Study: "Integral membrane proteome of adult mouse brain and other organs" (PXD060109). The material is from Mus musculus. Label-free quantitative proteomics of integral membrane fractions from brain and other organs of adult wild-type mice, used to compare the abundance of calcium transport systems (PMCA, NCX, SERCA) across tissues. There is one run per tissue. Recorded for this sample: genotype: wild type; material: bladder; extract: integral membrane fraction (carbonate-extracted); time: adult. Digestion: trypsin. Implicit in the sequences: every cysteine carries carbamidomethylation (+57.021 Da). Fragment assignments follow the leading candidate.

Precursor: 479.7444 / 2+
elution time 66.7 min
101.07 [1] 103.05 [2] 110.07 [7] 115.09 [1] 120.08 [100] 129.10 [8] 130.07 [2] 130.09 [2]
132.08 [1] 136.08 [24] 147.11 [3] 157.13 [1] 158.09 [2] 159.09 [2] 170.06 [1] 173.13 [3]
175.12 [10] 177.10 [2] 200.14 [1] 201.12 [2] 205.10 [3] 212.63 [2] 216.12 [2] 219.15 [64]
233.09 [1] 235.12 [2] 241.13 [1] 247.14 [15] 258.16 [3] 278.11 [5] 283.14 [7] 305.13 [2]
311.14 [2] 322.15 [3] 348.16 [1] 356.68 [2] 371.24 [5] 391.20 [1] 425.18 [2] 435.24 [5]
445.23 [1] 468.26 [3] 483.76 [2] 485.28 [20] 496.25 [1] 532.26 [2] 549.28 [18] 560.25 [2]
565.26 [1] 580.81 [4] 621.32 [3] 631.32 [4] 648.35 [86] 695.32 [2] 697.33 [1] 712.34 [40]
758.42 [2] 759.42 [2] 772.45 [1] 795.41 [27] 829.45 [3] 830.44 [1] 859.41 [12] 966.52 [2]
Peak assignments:
ion	m/z
y1	175.12
y2	322.15
y3	435.24
y4	549.28
y5	712.34
y5^2	356.68
y6	859.41
b2	247.14
y1-NH3	158.09
y2-CH4SO	258.16
y2-NH3	305.13
y3-CH4SO	371.24
y4-CH4SO	485.28
y5-CH4SO	648.35
y5-NH3	695.32
y5-NH3^2	348.16
y6-CH4SO	795.41
a2	219.15
internal-YN	278.11
internal-FY-CO	283.14
internal-FY	311.14
internal-YNI	391.20
internal-FYN	425.18
imm F	120.08
imm Y	136.08
Best candidate: VFYNIM[+15.9949]R [99%]
Modifications: oxidation on M6
Calculated monoisotopic mass: 957.4742 Da
Mass error: +0.0 ppm
Protein: Epoxide hydrolase 1 (Ephx1, Q9D379)
Position in protein: 289-295
Species: Mus musculus
Measured neutral mass: 957.474 Da
Residues whose order the peaks leave open: none